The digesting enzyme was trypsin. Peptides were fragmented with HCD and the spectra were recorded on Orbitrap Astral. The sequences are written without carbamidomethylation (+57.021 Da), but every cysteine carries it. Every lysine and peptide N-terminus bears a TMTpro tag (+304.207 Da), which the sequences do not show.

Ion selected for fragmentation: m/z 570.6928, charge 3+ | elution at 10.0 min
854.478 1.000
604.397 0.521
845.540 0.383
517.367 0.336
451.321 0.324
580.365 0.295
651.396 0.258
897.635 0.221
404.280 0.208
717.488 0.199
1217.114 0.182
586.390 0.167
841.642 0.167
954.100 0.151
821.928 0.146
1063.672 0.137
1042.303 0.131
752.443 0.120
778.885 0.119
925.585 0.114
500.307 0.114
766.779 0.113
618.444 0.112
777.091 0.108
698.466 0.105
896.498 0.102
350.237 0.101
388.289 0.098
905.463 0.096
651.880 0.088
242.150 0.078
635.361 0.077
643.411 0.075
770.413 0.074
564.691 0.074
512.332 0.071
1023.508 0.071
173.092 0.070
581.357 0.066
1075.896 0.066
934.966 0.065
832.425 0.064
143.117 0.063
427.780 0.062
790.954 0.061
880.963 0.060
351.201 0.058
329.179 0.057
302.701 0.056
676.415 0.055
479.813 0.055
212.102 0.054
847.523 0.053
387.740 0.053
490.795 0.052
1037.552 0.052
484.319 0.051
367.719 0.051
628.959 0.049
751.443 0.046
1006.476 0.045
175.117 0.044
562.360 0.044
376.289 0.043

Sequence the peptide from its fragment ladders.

Precursor m/z 570.6928, charge 3+, neutral mass 1709.057 Da.

In the y series, reading runs from the C-terminus and begins at water plus a proton (19.018):
y1 451.321: +432.303 = K(+304.21)
y2 580.365: +129.044 = E
y3 651.396: +71.031 = A
y4 752.443: +101.047 = T
From the last y ion to the whole peptide (MH+): 957.62 = residues not identified by this step

b series | from N-terminus | start H+ (1.007):
b1 404.280: +403.273 = V with the terminal +304.21
b2 517.367: +113.087 = L/I
b3 604.397: +87.030 = S
b4 717.488: +113.091 = L/I
b5 845.540: +128.052 = Q

The complement of y 752.443 lies 113.09 from b 845.540: L/I

The peptide in the match is VISLQLTAEK, at 1709.058 Da by calculation. Telling L from I takes more than these masses.

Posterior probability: 0.99
Annotated peaks: internal SLQ 329.179, y4-H2O++ 367.719, a1+ 376.289, b1+ 404.280, y1+ 451.321, b2+ 517.367, y2-H2O+ 562.360, precursor-H2O+++ 564.691, y2+ 580.365, b3-H2O+ 586.390, b3+ 604.397, y3+ 651.396, b4+ 717.488, y4+ 752.443, b5+ 845.540, y5-H2O+ 847.523